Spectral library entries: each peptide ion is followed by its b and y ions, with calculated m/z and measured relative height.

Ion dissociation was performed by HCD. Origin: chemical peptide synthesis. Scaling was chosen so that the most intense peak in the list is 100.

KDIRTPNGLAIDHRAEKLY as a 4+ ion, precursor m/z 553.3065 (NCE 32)
182.0812 [54] (y1)
244.1292 [4] (b2)
257.1608 [1] (b4 2+)
295.1652 [12] (y2)
312.1736 [3] (y5 2+)
356.2050 [1] (b10 3+)
356.2110 [1] (b6 2+)
413.2325 [3] (b7 2+)
423.2602 [2] (y3)
441.7432 [4] (b8 2+)
458.7536 [100] (y7 2+)
498.2853 [13] (b9 2+)
516.2671 [2] (y8 2+)
529.9620 [2] (b14 3+)
533.8038 [14] (b10 2+)
553.6411 [16] (b15 3+)
572.8091 [4] (y9 2+)
590.3458 [10] (b11 2+)
596.6552 [10] (b16 3+)
608.3276 [12] (y10 2+)
614.3621 [2] (b5)
618.6709 [3] (y16 3+)
623.3399 [5] (y5)
639.3535 [32] (b17 3+)
647.8593 [29] (b12 2+)
656.3655 [12] (y17 3+)
677.0482 [8] (b18 3+)
693.3804 [3] (y12 2+)
694.7079 [26] (y18 3+)
882.4792 [3] (b8)
894.4792 [6] (b16 2+)
916.4999 [3] (y7)
958.5267 [2] (b17 2+)
1031.5269 [2] (y8)
1066.6003 [2] (b10)
1215.6481 [2] (y10)
1294.7114 [1] (b12)

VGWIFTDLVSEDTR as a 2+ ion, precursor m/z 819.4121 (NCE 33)
157.0972 [2] (b2)
175.1190 [5] (y1)
276.1666 [52] (y2)
343.1765 [76] (b3)
391.1936 [6] (y3)
456.2605 [10] (b4)
520.2361 [5] (y4)
591.7855 [1] (y10 2+)
603.3289 [3] (b5)
607.2682 [27] (y5)
648.3275 [1] (y11 2+)
704.3766 [1] (b6)
706.3366 [21] (y6)
741.3672 [1] (y12 2+)
819.4207 [29] (y7)
932.4876 [1] (b8)
934.4476 [25] (y8)
1031.5560 [1] (b9)
1035.4952 [51] (y9)
1182.5637 [100] (y10)
1295.6478 [25] (y11)
1481.7271 [1] (y12)
1538.7485 [2] (y13)

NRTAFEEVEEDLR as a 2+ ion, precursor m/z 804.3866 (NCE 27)
175.1190 [6] (y1)
271.1513 [3] (b2)
288.2030 [100] (y2)
403.2299 [4] (y3)
532.2725 [4] (y4)
661.3151 [1] (y5)
719.3471 [4] (b6)
760.3835 [5] (y6)
848.3897 [3] (b7)
889.4261 [4] (y7)
947.4581 [2] (b8)
1018.4688 [1] (y8)
1076.5007 [6] (b9)
1165.5371 [1] (y9)
1205.5433 [4] (b10)
1236.5742 [3] (y10)
1320.5702 [65] (b11)
1337.6219 [3] (y11)
1433.6543 [3] (b12)

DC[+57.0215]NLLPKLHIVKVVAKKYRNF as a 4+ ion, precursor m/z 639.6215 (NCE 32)
166.0863 [20] (y1)
243.1344 [2] (y5 3+)
276.0649 [42] (b2)
364.1979 [5] (y5 2+)
390.1078 [24] (b3)
421.2155 [2] (b7 2+)
428.2454 [3] (y6 2+)
436.2303 [2] (y3)
463.7640 [4] (y7 2+)
503.1919 [16] (b4)
513.2982 [2] (y8 2+)
534.6595 [6] (y13 3+)
546.2869 [7] (b9 2+)
562.8324 [5] (y9 2+)
572.3541 [3] (y14 3+)
599.2936 [18] (y4)
615.0525 [9] (y15 3+)
616.2759 [3] (b5)
626.8799 [9] (y10 2+)
647.4034 [100] (y16 3+)
653.0641 [2] (b17 3+)
676.4141 [18] (y11 2+)
685.0981 [39] (y17 3+)
722.7928 [11] (y18 3+)
727.3886 [20] (y5)
732.9561 [14] (y12 2+)
760.8071 [29] (y19 3+)
801.4855 [18] (y13 2+)
855.4835 [9] (y6)
858.0276 [14] (y14 2+)
922.0751 [5] (y15 2+)
926.5207 [10] (y7)
970.6014 [34] (y16 2+)
1025.5891 [7] (y8)
1027.1434 [2] (y17 2+)
1124.6575 [3] (y9)
1252.7524 [3] (y10)

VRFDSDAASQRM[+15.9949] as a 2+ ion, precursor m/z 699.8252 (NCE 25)
166.0532 [8] (y1)
256.1768 [9] (b2)
322.1544 [2] (y2)
518.2722 [60] (b4)
537.2449 [5] (y4)
605.3042 [4] (b5)
608.2820 [6] (y5)
617.3022 [37] (b11 2+)
679.3192 [78] (y6)
720.3311 [100] (b6)
791.3682 [5] (b7)
794.3461 [4] (y7)
862.4053 [8] (b8)
881.3782 [37] (y8)
949.4374 [3] (b9)
996.4051 [4] (y9)
1077.4960 [6] (b10)
1143.4735 [12] (y10)

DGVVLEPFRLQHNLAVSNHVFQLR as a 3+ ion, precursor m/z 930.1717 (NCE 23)
175.1190 [11] (y1)
272.1241 [33] (b3)
371.1925 [23] (b4)
416.2616 [18] (y3)
563.3300 [13] (y4)
613.3192 [25] (b6)
662.3984 [12] (y5)
696.3751 [15] (b12 2+)
699.3860 [23] (y12 2+)
753.3966 [33] (b13 2+)
809.9387 [62] (b14 2+)
845.4572 [68] (b15 2+)
894.9914 [73] (b16 2+)
913.5002 [29] (y7)
1000.5323 [48] (y8)
1088.5980 [100] (y18 2+)
1099.6007 [28] (y9)
1113.5925 [23] (b20 2+)
1153.1193 [30] (y19 2+)
1170.6378 [22] (y10)
1209.6613 [46] (y20 2+)

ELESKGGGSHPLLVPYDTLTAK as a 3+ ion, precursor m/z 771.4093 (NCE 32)
147.1128 [11] (y1)
218.1499 [10] (y2)
243.1339 [13] (b2)
319.1976 [14] (y3)
372.1765 [6] (b3)
432.2816 [4] (y4)
454.7398 [11] (y8 2+)
491.7331 [22] (b10 2+)
533.3293 [14] (y5)
540.2595 [9] (b11 2+)
596.8015 [30] (b12 2+)
648.3563 [6] (y6)
653.3435 [23] (b13 2+)
665.8845 [4] (y12 2+)
702.8777 [13] (b14 2+)
811.4196 [5] (y7)
845.4000 [5] (b9)
863.4622 [14] (y17 2+)
890.4492 [13] (b17 2+)
908.4724 [100] (y8)
927.5096 [7] (y18 2+)
971.0256 [9] (y19 2+)
982.4589 [28] (b10)
1007.5408 [23] (y9)
1035.5470 [10] (y20 2+)
1120.6249 [18] (y10)
1233.7089 [6] (y11)
1330.7617 [13] (y12)
1404.7482 [6] (b14)

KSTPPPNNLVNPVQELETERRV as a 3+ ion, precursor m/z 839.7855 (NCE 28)
215.6479 [28] (y3 2+)
216.1343 [7] (b2)
317.1819 [31] (b3)
330.6930 [9] (y5 2+)
414.2347 [6] (b4)
430.2885 [8] (y3)
678.3675 [6] (y11 2+)
735.3890 [100] (y12 2+)
784.9232 [10] (y13 2+)
841.4652 [11] (y14 2+)
898.4867 [8] (y15 2+)
955.5081 [12] (y16 2+)
1004.0345 [55] (y17 2+)
1044.5341 [11] (b19 2+)
1052.5609 [71] (y18 2+)
1101.0873 [97] (y19 2+)
1195.1272 [25] (y21 2+)

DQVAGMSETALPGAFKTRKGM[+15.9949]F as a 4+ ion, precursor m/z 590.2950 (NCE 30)
166.0863 [48] (y1)
244.0928 [39] (b2)
343.1612 [15] (b3)
414.1983 [4] (b4)
419.2254 [12] (y11 3+)
471.2198 [5] (b5)
551.2973 [4] (y9 2+)
579.8080 [5] (y10 2+)
602.2603 [5] (b6)
628.3344 [100] (y11 2+)
684.8765 [20] (y12 2+)
720.3950 [18] (y13 2+)
770.9189 [23] (y14 2+)
835.4402 [10] (y15 2+)
878.9562 [14] (y16 2+)
972.9871 [5] (y18 2+)
1255.6616 [6] (y11)

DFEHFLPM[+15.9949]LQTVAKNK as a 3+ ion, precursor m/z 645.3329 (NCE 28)
147.1128 [22] (y1)
261.1557 [18] (y2)
263.1026 [19] (b2)
330.7056 [10] (y6 2+)
389.2507 [12] (y3)
392.1452 [4] (b3)
394.7349 [10] (y7 2+)
443.7083 [42] (b7 2+)
451.2769 [11] (y8 2+)
460.2878 [34] (y4)
517.2260 [61] (b8 2+)
524.7946 [5] (y9 2+)
529.2042 [24] (b4)
559.3562 [36] (y5)
573.3210 [87] (y10 2+)
629.8630 [18] (y11 2+)
637.7974 [14] (b10 2+)
660.4039 [97] (y6)
676.2725 [30] (b5)
688.3212 [19] (b11 2+)
703.3972 [27] (y12 2+)
771.9267 [34] (y13 2+)
788.4625 [41] (y7)
789.3566 [100] (b6)
836.4480 [15] (y14 2+)
894.4429 [9] (b15 2+)
901.5466 [22] (y8)
1033.4448 [41] (b8)
1048.5819 [4] (y9)
1145.6348 [4] (y10)
1146.5288 [8] (b9)

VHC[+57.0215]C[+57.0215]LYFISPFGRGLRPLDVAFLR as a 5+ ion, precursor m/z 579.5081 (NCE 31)
175.1190 [10] (y1)
237.1346 [9] (b2)
335.6436 [2] (b5 2+)
397.1653 [5] (b3)
557.1959 [21] (b4)
572.0019 [24] (y15 3+)
601.0126 [69] (y16 3+)
605.3770 [7] (y5)
638.7073 [73] (y17 3+)
670.2800 [22] (b5)
687.7300 [100] (y18 3+)
742.0845 [29] (y19 3+)
833.3433 [17] (b6)
847.9001 [3] (b14 2+)
930.5407 [6] (y8)
980.4117 [4] (b7)